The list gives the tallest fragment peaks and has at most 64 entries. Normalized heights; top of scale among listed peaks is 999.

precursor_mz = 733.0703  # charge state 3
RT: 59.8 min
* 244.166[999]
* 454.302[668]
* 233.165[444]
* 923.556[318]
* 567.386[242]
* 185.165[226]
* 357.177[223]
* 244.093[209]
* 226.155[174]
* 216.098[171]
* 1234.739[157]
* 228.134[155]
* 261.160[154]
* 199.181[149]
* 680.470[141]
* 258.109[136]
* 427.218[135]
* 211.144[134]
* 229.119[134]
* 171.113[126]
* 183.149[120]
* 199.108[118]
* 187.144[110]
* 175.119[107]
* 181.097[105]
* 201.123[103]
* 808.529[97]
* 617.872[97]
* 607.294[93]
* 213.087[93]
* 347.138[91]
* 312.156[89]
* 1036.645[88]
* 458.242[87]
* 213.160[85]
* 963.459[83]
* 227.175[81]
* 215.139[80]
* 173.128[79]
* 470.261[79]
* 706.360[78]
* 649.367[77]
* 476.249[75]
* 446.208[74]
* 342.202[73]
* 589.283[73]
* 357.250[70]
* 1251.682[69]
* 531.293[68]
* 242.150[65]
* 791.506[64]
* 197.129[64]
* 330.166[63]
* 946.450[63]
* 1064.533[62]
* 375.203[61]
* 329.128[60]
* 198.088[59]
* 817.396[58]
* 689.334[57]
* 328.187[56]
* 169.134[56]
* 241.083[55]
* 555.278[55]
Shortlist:
  FINTMVQEPTIDQLLPLPK [99%]
Molecular formula: C101H165N23O29S; Intensity explained: 86%; Order not shown by the fragments: F1-I2, Q7-E8, P9-T10, P18-K19
Assignments:
* 171.113 = int PT-CO
* 181.097 = int PT-H2O
* 183.149 = int LP-CO
* 187.144 = int TI-CO
* 197.129 = int TI-H2O
* 198.088 = int NT-H2O
* 199.108 = int PT
* 199.181 = int LL-CO
* 201.123 = int ID-CO
* 211.144 = int LP
* 215.139 = int TI
* 216.098 = int NT
* 226.155 = y2-H2O
* 227.175 = int LL
* 228.134 = int IN
* 229.119 = int ID
* 233.165 = a2
* 242.150 = int QL
* 244.093 = int DQ
* 244.166 = y2
* 258.109 = int QE
* 261.160 = b2
* 312.156 = int TID-H2O
* 329.128 = int NTM-H2O
* 330.166 = int TID
* 347.138 = int NTM
* 357.177 = int VQE
* 357.250 = y3
* 375.203 = b3
* 427.218 = int PTID
* 446.208 = int NTMV
* 454.302 = y4
* 458.242 = b4-H2O
* 470.261 = int IDQL
* 476.249 = b4
* 555.278 = int PTIDQ
* 567.386 = y5
* 589.283 = b5-H2O
* 607.294 = b5
* 617.872 = y11 2+
* 680.470 = y6
* 689.334 = b6-NH3
* 706.360 = b6
* 791.506 = y7-NH3
* 808.529 = y7
* 817.396 = b7-NH3
* 923.556 = y8
* 963.459 = b8
* 1036.645 = y9
* 1234.739 = y11

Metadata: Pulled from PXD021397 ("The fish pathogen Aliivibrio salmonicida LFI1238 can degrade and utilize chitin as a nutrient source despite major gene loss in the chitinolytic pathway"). The sample was prepared from Aliivibrio salmonicida LFI1238. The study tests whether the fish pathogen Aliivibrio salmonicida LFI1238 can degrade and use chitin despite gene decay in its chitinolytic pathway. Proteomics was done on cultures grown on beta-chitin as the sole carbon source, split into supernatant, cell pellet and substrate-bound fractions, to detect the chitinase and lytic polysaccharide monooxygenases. Sample conditions: strain: LFI1238; medium: minimal medium with 1% beta-chitin as sole carbon source; time: mid-exponential phase. Enzyme: trypsin. The fragmentation method was HCD, and the measurements were made on Q Exactive.